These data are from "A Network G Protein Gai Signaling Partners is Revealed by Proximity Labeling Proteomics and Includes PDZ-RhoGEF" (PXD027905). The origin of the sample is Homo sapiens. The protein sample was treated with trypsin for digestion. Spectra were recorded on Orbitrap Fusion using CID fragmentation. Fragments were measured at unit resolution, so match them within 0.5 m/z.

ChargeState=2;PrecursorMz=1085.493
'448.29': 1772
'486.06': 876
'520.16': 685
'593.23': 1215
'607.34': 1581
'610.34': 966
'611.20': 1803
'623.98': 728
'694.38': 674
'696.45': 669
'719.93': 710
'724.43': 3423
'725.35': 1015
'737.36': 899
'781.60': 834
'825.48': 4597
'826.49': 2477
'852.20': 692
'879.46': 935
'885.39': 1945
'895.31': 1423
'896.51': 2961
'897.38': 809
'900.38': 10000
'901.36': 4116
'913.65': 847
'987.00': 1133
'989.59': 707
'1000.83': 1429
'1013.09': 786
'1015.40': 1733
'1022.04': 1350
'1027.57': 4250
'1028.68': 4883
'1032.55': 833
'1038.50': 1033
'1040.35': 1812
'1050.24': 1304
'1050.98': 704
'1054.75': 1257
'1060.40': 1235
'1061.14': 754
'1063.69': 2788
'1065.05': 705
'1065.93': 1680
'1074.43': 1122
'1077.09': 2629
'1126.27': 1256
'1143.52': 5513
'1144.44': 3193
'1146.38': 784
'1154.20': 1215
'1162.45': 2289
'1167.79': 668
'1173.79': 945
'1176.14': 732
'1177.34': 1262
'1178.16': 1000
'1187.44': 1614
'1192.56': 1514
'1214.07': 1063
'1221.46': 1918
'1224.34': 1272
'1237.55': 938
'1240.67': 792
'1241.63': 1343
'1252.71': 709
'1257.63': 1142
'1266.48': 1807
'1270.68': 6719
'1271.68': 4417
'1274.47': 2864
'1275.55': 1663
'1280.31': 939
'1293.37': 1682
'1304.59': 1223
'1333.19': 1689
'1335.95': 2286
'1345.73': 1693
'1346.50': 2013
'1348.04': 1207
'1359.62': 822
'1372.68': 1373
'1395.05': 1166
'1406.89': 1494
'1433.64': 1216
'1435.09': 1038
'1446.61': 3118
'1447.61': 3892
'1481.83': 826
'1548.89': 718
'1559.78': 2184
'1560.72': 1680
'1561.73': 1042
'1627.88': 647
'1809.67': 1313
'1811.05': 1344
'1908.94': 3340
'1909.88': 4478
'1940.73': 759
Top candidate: [TMT6plex]-MSYLTAMGADYLSC[Carbamidomethyl]DSR, 0.99
Modifications: a TMT 6/10/11-plex tag on the N-terminus and carbamidomethylation on C14
Formula: C88[13C]4H145N22[15N]O31S3
Matched intensity: 48%
Bonds covered: 11 of 16
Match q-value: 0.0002
Stretches of unproven order: G8-A9, L12-D15, S16-R17
Peaks accounted for:
b2	448.29
y4-NH3	520.16
b3	611.20
a4	696.45
b4	724.43
b4 isotope	725.35
y6	737.36
b5	825.48
b5 isotope	826.49
b6	896.51
b6 isotope	897.38
y7	900.38
y7 isotope	901.36
y8	1015.40
b7	1027.57
y10	1143.52
y10 isotope	1144.44
b10-H2O	1252.71
b10	1270.68
b10 isotope	1271.68
y11	1274.47
y11 isotope	1275.55
y12	1345.73
b11	1433.64
y13	1446.61
y14	1559.78
y14 isotope	1560.72
y16	1809.67
b15	1908.94
b15 isotope	1909.88